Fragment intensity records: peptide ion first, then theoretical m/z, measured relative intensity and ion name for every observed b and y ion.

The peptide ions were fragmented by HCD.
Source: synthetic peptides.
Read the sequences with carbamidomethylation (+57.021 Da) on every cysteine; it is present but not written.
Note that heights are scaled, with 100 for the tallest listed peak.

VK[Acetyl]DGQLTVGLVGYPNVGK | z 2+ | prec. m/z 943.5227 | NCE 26
204.134 16 y(2)
270.181 41 b(2)
385.208 17 b(3)
514.298 100 y(5)
570.288 16 b(5)
677.362 14 y(6)
683.372 19 b(6)
734.383 65 y(7)
784.420 14 b(7)
833.452 29 y(8)
883.488 17 b(8)
940.510 6 b(9)
946.536 7 y(9)
1003.557 90 y(10)
1053.594 7 b(10)
1102.625 40 y(11)
1152.662 7 b(11)
1203.673 72 y(12)
1316.757 31 y(13)
1372.747 19 b(13)
1501.837 20 y(15)
1616.864 37 y(16)

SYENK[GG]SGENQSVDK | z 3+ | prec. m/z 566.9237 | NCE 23
147.113 3 y(1)
251.103 32 b(2)
262.140 7 y(2)
345.674 3 y(6)++
361.208 2 y(3)
368.667 2 b(5)++
380.145 5 b(3)
410.196 1 y(7)++
412.183 3 b(6)++
438.707 3 y(8)++
440.693 2 b(7)++
448.240 10 y(4)
482.223 10 y(9)++
494.188 3 b(4)
505.215 4 b(8)++
562.236 3 b(9)++
576.299 4 y(5)
603.291 10 y(10)++
626.265 3 b(10)++
660.313 29 y(11)++
669.781 2 b(11)++
690.342 17 y(6)
719.316 1 b(12)++
724.834 100 y(12)++
736.326 5 b(5)
776.829 2 b(13)++
806.366 8 y(13)++
819.384 4 y(7)
823.358 3 b(6)
876.406 12 y(8)
880.380 1 b(7)
963.438 8 y(9)
1009.422 2 b(8)

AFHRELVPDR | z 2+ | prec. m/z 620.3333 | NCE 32
175.119 100 y(1)
356.172 9 b(3)
387.199 24 y(3)
442.751 4 y(7)++
486.267 6 y(4)
511.281 10 y(8)++
512.273 5 b(4)
599.351 11 y(5)
641.315 5 b(5)
728.394 18 y(6)
754.399 8 b(6)
853.468 33 b(7)
1065.548 81 b(9)

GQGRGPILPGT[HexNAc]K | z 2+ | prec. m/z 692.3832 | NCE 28
147.113 8 y(1)
399.210 4 b(4)
467.267 1 b(10)++
605.314 7 y(4)
666.368 15 b(7)
779.452 100 b(8)
933.526 5 b(10)
1237.654 2 b(11)

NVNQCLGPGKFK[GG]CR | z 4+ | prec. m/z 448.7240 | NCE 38
175.119 23 y(1)
214.119 36 b(2)
328.162 9 b(3)
335.150 21 y(2)
426.729 31 y(5)++
455.240 23 y(6)++
456.220 29 b(4)
503.766 81 y(7)++
532.277 73 y(8)++
577.287 44 y(3)
616.251 21 b(5)
724.356 100 y(4)
852.451 13 y(5)
909.472 61 y(6)
1063.547 9 y(8)

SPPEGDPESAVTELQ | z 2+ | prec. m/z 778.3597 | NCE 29
147.076 100 y(1)
185.092 11 b(2)
260.160 65 y(2)
389.203 5 y(3)
411.187 5 b(4)
468.209 3 b(5)
490.251 12 y(4)
583.236 20 b(6)
589.319 3 y(5)
680.289 3 b(7)
809.331 12 b(8)
896.363 9 b(9)
967.400 32 b(10)
973.484 4 y(9)
1066.469 29 b(11)
1167.516 8 b(12)
1296.559 30 b(13)
1409.643 11 b(14)

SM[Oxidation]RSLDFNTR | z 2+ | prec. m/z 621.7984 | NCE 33
175.119 26 y(1)
504.765 11 y(8)++
537.278 100 y(4)
652.305 16 y(5)
706.319 37 b(6)
765.389 11 y(6)
852.421 32 y(7)

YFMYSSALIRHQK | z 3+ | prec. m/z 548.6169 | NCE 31
147.113 4 y(1)
275.171 3 y(2)
311.139 22 b(2)
412.230 3 y(3)
433.272 1 y(7)++
442.180 2 b(3)
476.788 5 y(8)++
520.304 21 y(9)++
568.331 7 y(4)
601.836 48 y(10)++
667.356 100 y(11)++
681.415 7 y(5)
740.890 31 y(12)++
794.500 6 y(6)
865.537 4 y(7)
952.569 6 y(8)
1039.601 12 y(9)
1202.664 3 y(10)

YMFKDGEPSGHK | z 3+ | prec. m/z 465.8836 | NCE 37
147.113 17 y(1)
263.143 17 y(5)++
284.172 24 y(2)
295.111 12 b(2)
341.193 17 y(3)
413.688 2 y(8)++
428.225 31 y(4)
442.180 1 b(3)
477.736 19 y(9)++
525.278 100 y(5)
551.270 10 y(10)++
616.790 3 y(11)++
654.321 3 y(6)
685.301 2 b(5)
711.342 30 y(7)
742.323 4 b(6)
826.369 69 y(8)
871.365 2 b(7)
954.464 16 y(9)
1101.532 4 y(10)

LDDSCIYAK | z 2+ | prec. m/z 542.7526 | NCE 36
147.113 32 y(1)
218.150 39 y(2)
229.118 42 b(2)
344.145 12 b(3)
381.213 100 y(3)
494.297 21 y(4)
591.208 16 b(5)
654.328 21 y(5)
741.360 35 y(6)
856.387 58 y(7)
971.414 72 y(8)

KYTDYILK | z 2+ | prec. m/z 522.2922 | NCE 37
147.113 100 y(1)
260.197 89 y(2)
292.166 17 b(2)
373.281 22 y(3)
508.240 25 b(4)
536.344 28 y(4)
651.371 17 y(5)
671.304 33 b(5)
752.419 53 y(6)
784.388 17 b(6)
915.482 39 y(7)

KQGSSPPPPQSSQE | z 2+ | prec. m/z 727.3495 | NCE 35
148.060 25 y(1)
276.119 41 y(2)
341.680 38 b(7)++
363.151 28 y(3)
488.246 46 b(5)
585.299 38 b(6)
675.294 74 y(6)
682.352 66 b(7)
772.347 100 y(7)
779.405 48 b(8)
869.400 66 y(8)
966.453 65 y(9)
1004.516 90 b(10)

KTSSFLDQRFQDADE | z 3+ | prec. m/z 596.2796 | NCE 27
148.060 69 y(1)
230.150 3 b(2)
263.087 56 y(2)
317.182 2 b(3)
332.687 1 b(6)++
334.124 3 y(3)
390.200 1 b(7)++
404.214 2 b(4)
449.151 4 y(4)
532.280 13 b(9)++
551.282 20 b(5)
577.210 3 y(5)
605.814 9 b(10)++
664.366 6 b(6)
669.844 29 b(11)++
724.278 1 y(6)
727.357 48 b(12)++
762.876 52 b(13)++
779.393 15 b(7)
820.389 100 b(14)++
1123.465 1 y(9)

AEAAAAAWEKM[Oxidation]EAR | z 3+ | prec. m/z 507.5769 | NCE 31
175.119 6 y(1)
201.087 89 b(2)
246.156 23 y(2)
272.124 23 b(3)
325.668 1 y(5)++
343.161 5 b(4)
375.199 3 y(3)
414.198 1 b(5)
483.229 19 y(7)++
518.748 30 y(8)++
554.266 39 y(9)++
589.785 51 y(10)++
625.303 47 y(11)++
650.329 18 y(5)
660.822 100 y(12)++
725.343 9 y(13)++
779.372 25 y(6)
965.451 29 y(7)
1036.488 17 y(8)
1107.525 6 y(9)
1178.562 3 y(10)